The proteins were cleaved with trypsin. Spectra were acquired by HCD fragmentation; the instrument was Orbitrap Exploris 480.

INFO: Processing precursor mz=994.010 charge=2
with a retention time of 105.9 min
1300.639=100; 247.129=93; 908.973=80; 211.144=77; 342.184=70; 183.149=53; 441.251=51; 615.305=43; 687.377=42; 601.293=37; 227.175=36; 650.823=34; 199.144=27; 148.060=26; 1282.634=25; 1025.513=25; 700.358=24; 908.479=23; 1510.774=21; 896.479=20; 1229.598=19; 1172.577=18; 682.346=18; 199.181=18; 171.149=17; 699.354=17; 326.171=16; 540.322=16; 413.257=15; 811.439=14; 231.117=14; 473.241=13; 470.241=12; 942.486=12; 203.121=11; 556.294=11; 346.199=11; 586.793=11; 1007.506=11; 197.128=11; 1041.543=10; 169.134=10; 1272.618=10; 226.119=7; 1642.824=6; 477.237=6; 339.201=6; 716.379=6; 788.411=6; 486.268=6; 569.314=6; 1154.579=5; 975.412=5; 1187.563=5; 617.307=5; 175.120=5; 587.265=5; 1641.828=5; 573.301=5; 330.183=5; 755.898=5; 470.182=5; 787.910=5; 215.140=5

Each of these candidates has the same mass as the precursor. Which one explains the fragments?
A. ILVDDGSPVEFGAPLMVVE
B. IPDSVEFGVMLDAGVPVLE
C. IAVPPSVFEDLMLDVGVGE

Option A.

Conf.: 0.99
Assignments:
mz,ion
148.06,y1 +E
247.13,y2 +V
346.20,y3 +V
477.24,y4 +M
687.38,y6 +PL
227.18,b2 +IL
556.29,b5 +VDD
700.36,b7 +GS
896.48,b9 +PV
1025.51,b10 +E
1172.58,b11 +F
1229.60,b12 +G
1300.64,b13 +A
1510.77,b15 +PL
1641.83,b16 +M
682.35,b7-H2O
1007.51,b10-H2O
1154.58,b11-H2O
1282.63,b13-H2O
199.18,a2
169.13,internal PV-CO
171.15,internal VV-CO
183.15,internal PL-CO
197.13,internal PV
199.14,internal VV
203.12,internal MV-CO
211.14,internal PL
226.12,internal GAP
231.12,internal MV
326.17,internal PVE
330.18,internal MVV
339.20,internal GAPL
342.18,internal PLM
441.25,internal PLMV
473.24,internal PVEF
540.32,internal PLMVV
601.29,internal PVEFGA
1642.82,b16 isotope